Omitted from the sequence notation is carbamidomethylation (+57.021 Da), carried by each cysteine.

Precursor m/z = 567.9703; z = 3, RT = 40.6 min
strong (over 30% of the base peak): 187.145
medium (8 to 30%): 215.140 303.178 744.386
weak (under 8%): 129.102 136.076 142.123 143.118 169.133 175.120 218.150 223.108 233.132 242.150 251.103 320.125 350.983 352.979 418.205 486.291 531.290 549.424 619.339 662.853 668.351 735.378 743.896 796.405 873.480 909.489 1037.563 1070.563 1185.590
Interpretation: TIYSSLQLQHLN(+0.98)QR
Conf.: 0.95
Mods: deamidation on N12
Chemical formula: C74H120N22O24
Mass error: +2.6 ppm
Share of listed intensity explained: 82%
From protein: Homeobox protein DLX-4 (DLX4, Q92988)
Taxon: Homo sapiens
Assigned peaks: 136.08: immonium Y; 175.12: y1; 187.15: a2; 215.14: b2; 223.11: int. YS-28; 242.15: int. LQ; 251.10: int. YS; 303.18: y2; 418.21: y3; 531.29: y4; 619.34: y10^2; 662.85: y11^2; 668.35: y5; 735.38: y12-18^2; 744.39: y12^2; 796.41: y6; 909.49: y7; 1037.56: y8

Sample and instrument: Source species: Homo sapiens. The peptides result from digestion with trypsin. The spectra were recorded with HCD fragmentation.